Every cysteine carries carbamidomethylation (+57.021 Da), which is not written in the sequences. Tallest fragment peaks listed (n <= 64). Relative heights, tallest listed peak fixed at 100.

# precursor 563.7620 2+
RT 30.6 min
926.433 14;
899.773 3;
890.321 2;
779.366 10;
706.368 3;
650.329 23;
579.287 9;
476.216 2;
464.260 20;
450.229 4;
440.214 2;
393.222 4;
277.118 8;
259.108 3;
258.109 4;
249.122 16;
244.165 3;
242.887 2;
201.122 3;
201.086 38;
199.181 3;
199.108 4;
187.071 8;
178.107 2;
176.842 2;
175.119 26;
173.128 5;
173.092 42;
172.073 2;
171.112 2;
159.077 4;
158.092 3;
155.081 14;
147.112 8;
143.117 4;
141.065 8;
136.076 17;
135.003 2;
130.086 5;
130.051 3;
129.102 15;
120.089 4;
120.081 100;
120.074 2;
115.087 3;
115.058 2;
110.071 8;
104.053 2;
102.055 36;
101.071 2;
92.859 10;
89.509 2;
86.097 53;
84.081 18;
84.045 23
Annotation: 175.12 = y_1 +R; 393.22 = y_3 +FA; 464.26 = y_4 +A; 579.29 = y_5 +D; 650.33 = y_6 +A; 779.37 = y_7 +E; 926.43 = y_8 +F; 201.09 = b_2 +AE; 158.09 = y_1-NH3; 173.09 = a_2; 159.08 = int AD-CO; 187.07 = int AD; 249.12 = int EF-CO; 258.11 = int ADA; 259.11 = int EF-H2O; 277.12 = int EF; 84.05 = imm E-H2O; 102.06 = imm E; 120.08 = imm F
Proposed peptide: AEFEADAFAR
Est. probability: 99%
Mods: none | Molecular formula: C50H71N13O17 | Monoisotopic mass: 1125.5091 Da | Intensity explained: 63% | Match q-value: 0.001 | Order not shown by the fragments: A1-E2, F8-A9

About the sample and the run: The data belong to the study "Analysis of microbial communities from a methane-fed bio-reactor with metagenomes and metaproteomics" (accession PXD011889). Microbial communities from a methane-fed bioreactor using selenate as the electron acceptor were studied to link community members to methane oxidation and selenate reduction. Metagenomes from biological replicates served as the protein database for metaproteomic detection of expressed proteins. The sample: organism: bioreactor microbial community (Methylocystis, Pseudoxanthomonas, Meiothermus); treatment: methane with selenate as electron acceptor. The proteins had been digested by trypsin. Mass spectrometer Q Exactive Plus, fragmentation HCD.